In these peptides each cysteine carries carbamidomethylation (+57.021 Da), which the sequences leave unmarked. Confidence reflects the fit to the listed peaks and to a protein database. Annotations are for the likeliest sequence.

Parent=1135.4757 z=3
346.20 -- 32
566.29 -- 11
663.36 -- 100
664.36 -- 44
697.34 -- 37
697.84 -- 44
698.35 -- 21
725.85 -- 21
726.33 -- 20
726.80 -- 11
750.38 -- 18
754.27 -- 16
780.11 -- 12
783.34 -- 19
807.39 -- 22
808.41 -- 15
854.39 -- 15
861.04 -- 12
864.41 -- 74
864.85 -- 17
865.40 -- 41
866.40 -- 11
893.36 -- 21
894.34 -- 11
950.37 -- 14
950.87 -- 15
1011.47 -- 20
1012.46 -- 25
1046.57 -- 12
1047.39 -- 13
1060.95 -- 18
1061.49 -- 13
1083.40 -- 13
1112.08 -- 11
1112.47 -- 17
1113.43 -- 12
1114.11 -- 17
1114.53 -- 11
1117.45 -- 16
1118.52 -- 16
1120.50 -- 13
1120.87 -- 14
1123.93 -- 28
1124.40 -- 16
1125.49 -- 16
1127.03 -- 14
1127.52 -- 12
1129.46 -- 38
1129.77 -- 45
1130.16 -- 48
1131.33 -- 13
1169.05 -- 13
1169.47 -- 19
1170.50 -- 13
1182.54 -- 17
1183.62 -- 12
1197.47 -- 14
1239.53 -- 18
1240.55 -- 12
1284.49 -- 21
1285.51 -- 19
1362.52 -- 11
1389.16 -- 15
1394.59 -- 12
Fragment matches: nothing assigned
Suggested sequence: none found

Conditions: The sample analysed here came from Homo sapiens. Enzyme used for proteolysis: trypsin. Instrument: Orbitrap Fusion Lumos; fragmentation: HCD. The fragment scans are low resolution (about ±0.5 m/z).